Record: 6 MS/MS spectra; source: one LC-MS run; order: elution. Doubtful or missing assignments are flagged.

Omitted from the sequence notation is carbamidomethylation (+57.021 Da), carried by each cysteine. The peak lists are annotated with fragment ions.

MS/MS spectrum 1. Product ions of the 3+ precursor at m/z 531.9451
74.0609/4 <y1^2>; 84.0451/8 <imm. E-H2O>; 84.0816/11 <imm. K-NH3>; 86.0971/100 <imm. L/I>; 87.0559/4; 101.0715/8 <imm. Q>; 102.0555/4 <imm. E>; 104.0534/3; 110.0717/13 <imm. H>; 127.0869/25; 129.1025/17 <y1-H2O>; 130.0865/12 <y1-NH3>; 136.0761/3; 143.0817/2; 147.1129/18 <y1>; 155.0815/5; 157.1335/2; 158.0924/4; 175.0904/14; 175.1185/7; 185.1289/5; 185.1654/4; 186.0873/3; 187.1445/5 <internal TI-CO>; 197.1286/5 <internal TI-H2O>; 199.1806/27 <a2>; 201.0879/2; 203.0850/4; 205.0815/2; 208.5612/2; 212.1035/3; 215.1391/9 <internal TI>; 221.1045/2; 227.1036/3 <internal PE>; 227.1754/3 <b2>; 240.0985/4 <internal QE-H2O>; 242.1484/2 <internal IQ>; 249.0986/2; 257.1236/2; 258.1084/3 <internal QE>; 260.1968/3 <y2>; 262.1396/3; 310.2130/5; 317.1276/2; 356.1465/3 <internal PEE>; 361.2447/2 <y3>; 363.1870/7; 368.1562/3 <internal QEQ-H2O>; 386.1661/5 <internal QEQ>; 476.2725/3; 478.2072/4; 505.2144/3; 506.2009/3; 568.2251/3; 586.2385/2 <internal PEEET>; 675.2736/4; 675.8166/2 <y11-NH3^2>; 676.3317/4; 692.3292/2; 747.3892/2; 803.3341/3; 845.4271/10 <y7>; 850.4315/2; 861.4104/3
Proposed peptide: LIQEQHPEEETIK, probability 90%

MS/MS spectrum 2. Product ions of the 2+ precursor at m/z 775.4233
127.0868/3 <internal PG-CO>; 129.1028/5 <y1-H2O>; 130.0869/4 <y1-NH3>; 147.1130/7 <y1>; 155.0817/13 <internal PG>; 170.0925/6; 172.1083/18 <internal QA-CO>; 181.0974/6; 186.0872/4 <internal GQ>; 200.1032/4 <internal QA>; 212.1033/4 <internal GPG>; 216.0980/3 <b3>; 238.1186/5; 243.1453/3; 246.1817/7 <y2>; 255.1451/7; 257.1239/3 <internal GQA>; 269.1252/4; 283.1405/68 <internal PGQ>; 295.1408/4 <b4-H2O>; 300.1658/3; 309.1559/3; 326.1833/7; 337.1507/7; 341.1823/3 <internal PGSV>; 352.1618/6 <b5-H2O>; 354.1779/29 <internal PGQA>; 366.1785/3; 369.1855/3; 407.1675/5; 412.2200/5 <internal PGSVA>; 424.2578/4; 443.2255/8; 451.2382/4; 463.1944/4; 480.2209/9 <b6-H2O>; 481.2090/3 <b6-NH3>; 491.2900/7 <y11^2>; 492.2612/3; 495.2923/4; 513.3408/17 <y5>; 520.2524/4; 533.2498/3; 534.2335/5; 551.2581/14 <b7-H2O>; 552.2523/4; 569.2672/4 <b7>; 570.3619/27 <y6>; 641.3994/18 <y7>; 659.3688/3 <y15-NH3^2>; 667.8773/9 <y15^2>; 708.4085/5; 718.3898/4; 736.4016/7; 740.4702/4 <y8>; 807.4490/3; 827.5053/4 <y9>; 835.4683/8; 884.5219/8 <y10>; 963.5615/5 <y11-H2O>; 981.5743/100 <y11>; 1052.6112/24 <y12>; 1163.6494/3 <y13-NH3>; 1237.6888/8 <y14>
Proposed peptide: GGTPGQAPGSVAGPGLVK, probability 99%

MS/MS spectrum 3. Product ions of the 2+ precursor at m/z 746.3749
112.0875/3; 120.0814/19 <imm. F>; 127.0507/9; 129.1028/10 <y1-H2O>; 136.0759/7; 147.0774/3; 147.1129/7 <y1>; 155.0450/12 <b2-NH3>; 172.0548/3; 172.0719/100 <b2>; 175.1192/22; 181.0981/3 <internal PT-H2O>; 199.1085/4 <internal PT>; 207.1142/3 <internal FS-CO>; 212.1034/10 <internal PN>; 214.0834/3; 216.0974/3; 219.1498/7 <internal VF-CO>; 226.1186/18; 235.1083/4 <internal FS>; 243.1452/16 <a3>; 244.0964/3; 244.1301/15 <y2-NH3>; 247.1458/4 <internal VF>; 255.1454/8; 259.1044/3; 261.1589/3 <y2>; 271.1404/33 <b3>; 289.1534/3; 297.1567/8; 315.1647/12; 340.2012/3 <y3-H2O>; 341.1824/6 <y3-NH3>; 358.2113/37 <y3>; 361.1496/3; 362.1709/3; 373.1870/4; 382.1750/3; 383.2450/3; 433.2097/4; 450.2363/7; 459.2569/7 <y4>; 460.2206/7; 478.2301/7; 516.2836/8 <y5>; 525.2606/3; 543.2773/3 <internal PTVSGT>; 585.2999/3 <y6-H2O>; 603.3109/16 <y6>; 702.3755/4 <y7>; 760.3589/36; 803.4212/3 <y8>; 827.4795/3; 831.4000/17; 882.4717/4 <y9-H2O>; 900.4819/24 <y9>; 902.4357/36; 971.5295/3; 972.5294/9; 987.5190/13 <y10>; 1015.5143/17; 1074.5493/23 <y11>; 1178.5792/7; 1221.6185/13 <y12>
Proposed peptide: GNVFSSPTVSGTPNK, probability 99%
Looks chimeric with: SGVAYIAAPSGSAADR (2+, m/z 746.87): 175.1192: y1 | 315.1647: b4 | 478.2301: b5 | 760.3589: y8 | 831.4000: y9 | 902.4357: y10 | 1015.5143: y11 | 1178.5792: y12

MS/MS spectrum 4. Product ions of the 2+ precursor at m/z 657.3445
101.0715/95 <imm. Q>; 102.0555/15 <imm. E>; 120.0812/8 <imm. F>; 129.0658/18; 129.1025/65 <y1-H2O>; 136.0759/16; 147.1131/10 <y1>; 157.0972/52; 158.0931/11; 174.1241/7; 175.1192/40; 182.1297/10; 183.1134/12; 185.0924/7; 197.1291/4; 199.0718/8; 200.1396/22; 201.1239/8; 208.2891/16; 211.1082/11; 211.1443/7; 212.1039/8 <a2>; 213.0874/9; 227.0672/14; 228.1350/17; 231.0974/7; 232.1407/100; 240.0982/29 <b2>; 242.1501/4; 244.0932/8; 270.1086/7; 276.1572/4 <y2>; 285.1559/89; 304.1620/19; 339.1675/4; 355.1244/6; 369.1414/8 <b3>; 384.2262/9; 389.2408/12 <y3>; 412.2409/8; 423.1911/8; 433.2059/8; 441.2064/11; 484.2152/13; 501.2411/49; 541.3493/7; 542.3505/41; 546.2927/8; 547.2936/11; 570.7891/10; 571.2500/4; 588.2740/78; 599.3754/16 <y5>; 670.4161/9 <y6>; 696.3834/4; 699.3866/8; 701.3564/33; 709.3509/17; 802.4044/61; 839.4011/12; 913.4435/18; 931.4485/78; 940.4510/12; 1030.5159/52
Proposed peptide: (pyro)-QQEQFAPILEK, probability 90%
Looks chimeric with: GVQVETISPGDGR (2+, m/z 657.84): 157.0972: b2 | 175.1192: y1 | 232.1407: y2 | 285.1559: b3 | 384.2262: b4 | 501.2411: y5 | 588.2740: y6 | 701.3564: y7 | 802.4044: y8 | 931.4485: y9 | 1030.5159: y10

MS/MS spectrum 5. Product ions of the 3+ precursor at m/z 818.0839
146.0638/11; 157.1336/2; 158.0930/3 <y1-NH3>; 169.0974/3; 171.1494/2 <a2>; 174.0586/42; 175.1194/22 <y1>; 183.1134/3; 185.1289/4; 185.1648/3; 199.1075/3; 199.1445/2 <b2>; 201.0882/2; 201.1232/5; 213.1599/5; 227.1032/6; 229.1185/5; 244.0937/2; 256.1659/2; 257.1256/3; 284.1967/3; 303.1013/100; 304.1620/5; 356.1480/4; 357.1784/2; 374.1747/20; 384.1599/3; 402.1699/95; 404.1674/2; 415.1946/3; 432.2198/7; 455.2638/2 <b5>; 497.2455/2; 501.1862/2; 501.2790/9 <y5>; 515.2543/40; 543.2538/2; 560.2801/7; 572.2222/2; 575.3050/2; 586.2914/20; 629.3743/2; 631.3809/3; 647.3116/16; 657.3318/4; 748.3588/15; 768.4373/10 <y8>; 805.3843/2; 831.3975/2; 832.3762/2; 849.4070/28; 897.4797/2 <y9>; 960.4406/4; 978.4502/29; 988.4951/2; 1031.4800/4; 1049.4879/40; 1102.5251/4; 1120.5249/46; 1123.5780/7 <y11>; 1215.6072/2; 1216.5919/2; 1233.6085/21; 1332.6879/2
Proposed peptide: VVNAAIATASSASGEPEEPAVPSAAR, probability 90%

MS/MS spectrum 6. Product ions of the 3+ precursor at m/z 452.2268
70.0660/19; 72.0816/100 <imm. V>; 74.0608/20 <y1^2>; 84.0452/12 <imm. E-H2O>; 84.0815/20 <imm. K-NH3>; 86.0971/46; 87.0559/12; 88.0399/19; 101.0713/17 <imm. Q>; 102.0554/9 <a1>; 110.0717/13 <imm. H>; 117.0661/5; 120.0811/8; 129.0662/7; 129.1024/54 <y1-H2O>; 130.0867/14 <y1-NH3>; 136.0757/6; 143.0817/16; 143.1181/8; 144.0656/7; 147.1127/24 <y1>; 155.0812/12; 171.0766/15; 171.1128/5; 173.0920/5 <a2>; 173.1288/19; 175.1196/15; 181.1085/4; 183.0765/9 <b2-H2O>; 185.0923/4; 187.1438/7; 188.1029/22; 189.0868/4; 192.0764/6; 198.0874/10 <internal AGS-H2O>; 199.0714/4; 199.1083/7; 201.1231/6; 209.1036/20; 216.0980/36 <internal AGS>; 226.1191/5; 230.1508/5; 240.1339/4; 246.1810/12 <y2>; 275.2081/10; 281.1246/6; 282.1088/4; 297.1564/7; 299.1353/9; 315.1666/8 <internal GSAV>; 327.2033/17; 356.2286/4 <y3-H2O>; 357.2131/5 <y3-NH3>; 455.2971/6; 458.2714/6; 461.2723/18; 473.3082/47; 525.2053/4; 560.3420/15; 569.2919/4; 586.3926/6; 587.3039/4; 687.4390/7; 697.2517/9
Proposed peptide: EAGSAVEAHEQVK, probability 60%
Looks chimeric with: AHSDGGDGVVSQVK (3+, m/z 452.56): 209.1036: b2 | 461.2723: y4 | 525.2053: b6 | 560.3420: y5 | 697.2517: b8

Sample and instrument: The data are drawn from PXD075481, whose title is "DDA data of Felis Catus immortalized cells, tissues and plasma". The biological source of the sample is Felis catus. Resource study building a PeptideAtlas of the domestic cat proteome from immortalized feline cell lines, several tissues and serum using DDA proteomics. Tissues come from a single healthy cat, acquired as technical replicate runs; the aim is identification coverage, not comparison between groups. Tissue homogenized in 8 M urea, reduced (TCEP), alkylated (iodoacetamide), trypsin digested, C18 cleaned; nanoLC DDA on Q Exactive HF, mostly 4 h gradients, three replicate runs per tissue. Protein cleavage by trypsin. MS instrument: Q Exactive HF | fragmentation: HCD.